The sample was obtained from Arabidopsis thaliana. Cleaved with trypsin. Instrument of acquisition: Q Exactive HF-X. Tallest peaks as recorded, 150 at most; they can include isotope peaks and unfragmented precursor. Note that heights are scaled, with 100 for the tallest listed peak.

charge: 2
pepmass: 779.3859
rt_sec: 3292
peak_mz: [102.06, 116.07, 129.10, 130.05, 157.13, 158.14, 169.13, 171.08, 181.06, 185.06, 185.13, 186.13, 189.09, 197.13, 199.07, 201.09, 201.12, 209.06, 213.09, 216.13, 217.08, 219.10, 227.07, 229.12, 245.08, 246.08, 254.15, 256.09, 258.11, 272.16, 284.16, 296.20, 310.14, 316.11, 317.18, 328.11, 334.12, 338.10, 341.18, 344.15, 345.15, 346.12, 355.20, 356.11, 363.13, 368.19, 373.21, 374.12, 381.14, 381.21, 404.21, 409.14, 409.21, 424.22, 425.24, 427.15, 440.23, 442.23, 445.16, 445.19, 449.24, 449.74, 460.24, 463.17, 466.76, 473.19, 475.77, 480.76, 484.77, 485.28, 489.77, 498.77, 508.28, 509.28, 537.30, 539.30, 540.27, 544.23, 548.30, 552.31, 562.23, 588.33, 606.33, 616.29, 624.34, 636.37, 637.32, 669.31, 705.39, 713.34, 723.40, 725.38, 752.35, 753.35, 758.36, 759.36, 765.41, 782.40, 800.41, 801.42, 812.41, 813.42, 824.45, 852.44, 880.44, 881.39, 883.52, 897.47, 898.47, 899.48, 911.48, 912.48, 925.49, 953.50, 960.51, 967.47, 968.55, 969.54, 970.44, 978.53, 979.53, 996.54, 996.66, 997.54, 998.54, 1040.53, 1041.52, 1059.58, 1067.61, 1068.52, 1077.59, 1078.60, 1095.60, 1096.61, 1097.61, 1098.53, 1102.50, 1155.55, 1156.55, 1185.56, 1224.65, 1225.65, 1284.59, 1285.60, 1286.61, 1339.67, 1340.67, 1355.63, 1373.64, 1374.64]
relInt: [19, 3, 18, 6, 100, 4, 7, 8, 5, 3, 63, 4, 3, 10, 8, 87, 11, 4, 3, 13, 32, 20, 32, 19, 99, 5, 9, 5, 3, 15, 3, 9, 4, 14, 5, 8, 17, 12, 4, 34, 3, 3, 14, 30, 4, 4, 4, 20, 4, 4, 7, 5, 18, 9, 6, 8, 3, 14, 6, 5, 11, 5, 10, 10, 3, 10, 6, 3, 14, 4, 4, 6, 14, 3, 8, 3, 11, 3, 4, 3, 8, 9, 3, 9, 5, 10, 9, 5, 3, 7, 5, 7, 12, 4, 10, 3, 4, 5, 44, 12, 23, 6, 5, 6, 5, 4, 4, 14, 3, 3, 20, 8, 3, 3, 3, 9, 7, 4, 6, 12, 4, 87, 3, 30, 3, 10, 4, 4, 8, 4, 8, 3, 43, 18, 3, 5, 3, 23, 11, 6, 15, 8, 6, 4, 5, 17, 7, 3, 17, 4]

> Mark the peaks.
102.06,imm E
157.13,a2
158.14,a2 isotope
169.13,int PV-CO
171.08,int ST-H2O
185.13,b2
186.13,b2 isotope
189.09,int ST
197.13,int PV
201.09,y2-H2O
201.12,int LS
213.09,int PD
216.13,int SK
217.08,int ED-CO
219.10,y2
227.07,int ED-H2O
229.12,int VE
245.08,int ED
246.08,int ED isotope
254.15,b3-H2O
272.16,b3
296.20,int PVV
310.14,int PDP
316.11,y3-H2O
317.18,int TSK
334.12,y3
341.18,int KPD
344.15,int VED
345.15,int VED isotope
355.20,b4-H2O
356.11,int EDQ(deam)-H2O
373.21,b4
374.12,int EDQ(deam)
404.21,int STSK
409.21,int PDPV
425.24,int PVVE
440.23,b9-H2O++
442.23,b5-H2O
445.16,y4-H2O
449.24,b9++
449.74,b9++ isotope
460.24,b5
463.17,y4
473.19,int VEDQ(deam)
489.77,b10-H2O++
498.77,b10++
508.28,int PDPVV
509.28,int PDPVV isotope
539.30,b11-H2O++
540.27,int PVVED
544.23,y5-H2O
548.30,b11++
562.23,y5
588.33,b6
637.32,int PDPVVE
669.31,int PVVEDQ(deam)
758.36,y7
759.36,y7 isotope
782.40,b8-H2O
800.41,b8
801.42,b8 isotope
880.44,b9-NH3
897.47,b9
898.47,b9 isotope
970.44,y9
978.53,b10-H2O
979.53,b10-H2O isotope
996.54,b10
997.54,b10 isotope
998.54,b10 2nd isotope
1067.61,a11
1077.59,b11-H2O
1078.60,b11-H2O isotope
1095.60,b11
1096.61,b11 isotope
1097.61,b11 2nd isotope
1098.53,y10
1185.56,y11
1224.65,b12
1225.65,b12 isotope
1286.61,y12
1339.67,b13
1340.67,b13 isotope
1355.63,y13-H2O
1373.64,y13
1374.64,y13 isotope

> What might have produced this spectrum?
{"ALSTSKPDPVVEDQ(deam)A": 0.98}

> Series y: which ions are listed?
y2, y3, y4, y5, y7, y9, y10, y11, y12 and y13.

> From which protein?
Small ribosomal subunit protein uS5x (RPS2C, P49688), residues 271 to 285 (shared; other genes: 2).